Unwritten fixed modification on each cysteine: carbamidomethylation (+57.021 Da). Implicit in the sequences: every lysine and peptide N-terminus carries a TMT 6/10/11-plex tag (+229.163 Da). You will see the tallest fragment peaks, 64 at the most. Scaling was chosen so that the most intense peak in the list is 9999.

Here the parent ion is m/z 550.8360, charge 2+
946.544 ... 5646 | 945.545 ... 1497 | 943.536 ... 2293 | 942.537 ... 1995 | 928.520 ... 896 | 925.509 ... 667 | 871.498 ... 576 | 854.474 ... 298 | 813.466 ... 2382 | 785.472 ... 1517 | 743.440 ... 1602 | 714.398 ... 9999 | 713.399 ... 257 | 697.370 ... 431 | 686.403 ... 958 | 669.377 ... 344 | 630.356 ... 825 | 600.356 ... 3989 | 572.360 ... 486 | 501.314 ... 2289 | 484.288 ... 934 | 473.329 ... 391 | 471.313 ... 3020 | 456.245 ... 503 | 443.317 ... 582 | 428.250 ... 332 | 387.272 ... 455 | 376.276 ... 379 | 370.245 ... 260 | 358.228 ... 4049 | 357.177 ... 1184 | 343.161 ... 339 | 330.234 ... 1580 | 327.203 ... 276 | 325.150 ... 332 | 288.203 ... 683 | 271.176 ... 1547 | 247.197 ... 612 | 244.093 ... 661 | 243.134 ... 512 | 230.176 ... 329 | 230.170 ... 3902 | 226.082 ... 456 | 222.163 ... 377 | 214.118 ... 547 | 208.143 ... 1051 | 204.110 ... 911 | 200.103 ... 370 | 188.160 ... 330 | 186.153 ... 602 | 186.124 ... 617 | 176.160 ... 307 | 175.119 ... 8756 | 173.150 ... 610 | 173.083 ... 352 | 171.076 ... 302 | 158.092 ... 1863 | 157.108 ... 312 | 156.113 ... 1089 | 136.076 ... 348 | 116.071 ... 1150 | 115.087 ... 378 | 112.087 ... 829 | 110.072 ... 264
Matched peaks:
175.119 → y_1
288.203 → y_2
387.272 → y_3
501.314 → y_4
630.356 → y_5
743.440 → y_6
358.228 → b_1
471.313 → b_2
600.356 → b_3
714.398 → b_4
813.466 → b_5
157.108 → y_1-H2O
158.092 → y_1-NH3
271.176 → y_2-NH3
370.245 → y_3-NH3
484.288 → y_4-NH3
697.370 → b_4-NH3
330.234 → a_1
443.317 → a_2
572.360 → a_3
686.403 → a_4
785.472 → a_5
186.124 → internal-NV-CO
214.118 → internal-NV
226.082 → internal-EN-H2O
243.134 → internal-IE
244.093 → internal-EN
325.150 → internal-ENV-H2O
327.203 → internal-NVL
343.161 → internal-ENV
357.177 → internal-IEN
456.245 → internal-IENV
112.087 → R-NH3 immonium
230.170 → cleaved tag
Peptide candidates:
- QIENVLR (confident)
Chemical formula: C45[13C]4H86N13[15N]O14
Theoretical neutral mass: 1099.6552 Da
Error: +2.0 ppm
Precursor neutral mass: 1099.657 Da

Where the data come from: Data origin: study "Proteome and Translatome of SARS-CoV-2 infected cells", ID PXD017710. Sample origin: Homo sapiens. Experimental condition: run type: fraction series; material: cells; fraction: 4. The proteins underwent trypsin digestion. Acquired on Q Exactive HF with HCD.